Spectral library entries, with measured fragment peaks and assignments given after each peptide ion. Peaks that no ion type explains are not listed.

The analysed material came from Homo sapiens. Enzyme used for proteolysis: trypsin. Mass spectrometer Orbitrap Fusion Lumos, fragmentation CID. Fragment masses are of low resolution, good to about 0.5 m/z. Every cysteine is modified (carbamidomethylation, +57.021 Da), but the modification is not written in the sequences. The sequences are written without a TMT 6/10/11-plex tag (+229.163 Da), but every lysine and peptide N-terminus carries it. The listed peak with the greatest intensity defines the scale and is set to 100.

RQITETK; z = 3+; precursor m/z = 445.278
* 376.37[7] (y1)
* 429.08[100] (b5++)
* 439.37[21] (prec-H2O+++)
* 477.37[14] (y2)
* 496.40[3] (b2-H2O)
* 606.43[6] (y3)
* 707.50[3] (y4)
Assignment confidence: 0.99

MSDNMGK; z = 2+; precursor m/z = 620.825
* 333.24[10] (a1)
* 361.25[9] (b1)
* 376.34[6] (y1)
* 433.43[16] (y2)
* 448.35[5] (b2)
* 563.34[72] (b3)
* 612.03[100] (prec-H2O++)
* 661.53[6] (y4-NH3)
* 677.41[9] (b4)
* 678.41[75] (y4)
* 679.25[6] (y4 isotope)
* 775.48[8] (y5-H2O)
* 780.43[5] (a5)
* 793.57[7] (y5)
* 808.40[12] (b5)
* 865.53[6] (b6)
* 880.56[30] (y6)
Assignment confidence: 0.99